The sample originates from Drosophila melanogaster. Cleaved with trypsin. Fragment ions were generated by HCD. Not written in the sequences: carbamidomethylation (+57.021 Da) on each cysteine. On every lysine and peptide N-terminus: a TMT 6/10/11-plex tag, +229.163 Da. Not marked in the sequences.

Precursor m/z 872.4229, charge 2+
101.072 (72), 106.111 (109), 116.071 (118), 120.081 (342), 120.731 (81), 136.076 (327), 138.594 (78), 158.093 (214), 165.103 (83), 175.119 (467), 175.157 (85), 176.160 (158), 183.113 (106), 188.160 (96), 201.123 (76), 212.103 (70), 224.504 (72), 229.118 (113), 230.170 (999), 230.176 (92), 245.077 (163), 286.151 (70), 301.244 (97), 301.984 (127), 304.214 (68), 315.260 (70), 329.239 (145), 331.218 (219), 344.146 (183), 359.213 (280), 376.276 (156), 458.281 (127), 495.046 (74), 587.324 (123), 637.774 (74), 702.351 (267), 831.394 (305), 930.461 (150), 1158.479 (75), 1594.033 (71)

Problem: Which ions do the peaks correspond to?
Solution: y1 +R (175.119), b1 +E (359.213), b2 +V (458.281), b3 +E (587.324), b4 +D (702.351), b5 +E (831.394), b6 +V (930.461), y1-NH3 (158.093), y2-NH3 (286.151), a1 (331.218), internal VE-CO (201.123), internal VE (229.118), internal ED (245.077), internal VED (344.146), imm. Q (101.072), imm. F (120.081), imm. Y (136.076), tag ion (230.170)

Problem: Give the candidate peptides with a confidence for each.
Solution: EVEDEVNSYFQR, 99%

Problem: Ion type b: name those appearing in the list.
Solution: b1, b2, b3, b4, b5 and b6.